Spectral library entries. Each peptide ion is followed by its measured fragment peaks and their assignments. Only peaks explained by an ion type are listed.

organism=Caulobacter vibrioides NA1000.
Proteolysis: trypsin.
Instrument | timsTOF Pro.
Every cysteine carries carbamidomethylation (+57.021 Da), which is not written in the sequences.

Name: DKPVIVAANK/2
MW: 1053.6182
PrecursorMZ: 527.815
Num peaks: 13
244.131 5 b2+
310.213 3 PVI internal
332.192 4 y3+
403.236 5 y4+
409.279 3 PVIV internal
502.299 15 y5+
551.353 3 PVIVAA internal
615.381 21 y6+
714.449 10 y7+
794.480 3 b8+
811.501 100 y8+
939.598 13 y9+
1054.620 47 p+
Posterior probability: 99%

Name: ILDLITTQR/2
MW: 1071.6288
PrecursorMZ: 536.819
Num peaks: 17
303.172 3 y2+
342.200 31 b3+
387.195 5 y3-NH3+
404.222 3 y3+
455.285 3 b4+
471.768 4 y8-NH3++
480.277 5 y8++
487.265 8 y4-H2O+
505.269 52 y4+
600.341 6 y5-H2O+
601.323 4 y5-NH3+
618.354 83 y5+
731.441 38 y6+
828.453 5 y7-H2O+
846.467 100 y7+
941.547 3 y8-H2O+
959.549 24 y8+
Posterior probability: 99%